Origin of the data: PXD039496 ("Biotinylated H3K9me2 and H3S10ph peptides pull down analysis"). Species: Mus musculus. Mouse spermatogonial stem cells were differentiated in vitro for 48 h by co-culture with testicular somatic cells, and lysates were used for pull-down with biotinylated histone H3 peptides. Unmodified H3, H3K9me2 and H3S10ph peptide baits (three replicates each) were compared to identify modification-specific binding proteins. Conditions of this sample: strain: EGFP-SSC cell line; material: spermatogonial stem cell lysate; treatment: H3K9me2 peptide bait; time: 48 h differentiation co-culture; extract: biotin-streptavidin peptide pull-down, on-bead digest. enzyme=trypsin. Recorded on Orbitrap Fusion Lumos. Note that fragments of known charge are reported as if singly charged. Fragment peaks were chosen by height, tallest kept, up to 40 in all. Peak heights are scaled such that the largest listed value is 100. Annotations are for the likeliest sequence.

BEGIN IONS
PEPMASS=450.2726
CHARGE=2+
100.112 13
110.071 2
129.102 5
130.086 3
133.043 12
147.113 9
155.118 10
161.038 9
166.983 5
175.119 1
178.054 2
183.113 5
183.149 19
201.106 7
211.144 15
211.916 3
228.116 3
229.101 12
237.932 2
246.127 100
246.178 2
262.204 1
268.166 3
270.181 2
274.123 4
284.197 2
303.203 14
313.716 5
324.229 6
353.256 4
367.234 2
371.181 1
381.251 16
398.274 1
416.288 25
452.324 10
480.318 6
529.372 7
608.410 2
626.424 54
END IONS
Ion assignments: y1 +K 147.113, y3 +GV 303.203, y4 +L 416.288, y5 +I 529.372, y6 +P 626.424, y6++ 313.716, b2 +C[Carbamidomethyl]L 274.123, y1-H2O 129.102, y1-NH3 130.086, y4-H2O 398.274, a1 133.043, a2 246.127, LP-CO internal 183.149, LP internal 211.144, LGV internal 270.181, ILG internal 284.197, LPI internal 324.229, PILG internal 381.251, PILGV internal 480.318
Suggested sequence: C[Carbamidomethyl]LPILGVK
Assignment confidence: 0.99
Formula: C41H74N10O10S
Precursor error: -0.4 ppm
Share of listed intensity explained: 76%
Backbone bonds with an ion: 5 of 7
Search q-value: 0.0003
Precursor neutral mass: 898.531 Da
Peptide ends: one end was not made by the enzyme
Stretches of unproven order: C1-L2, G6-V7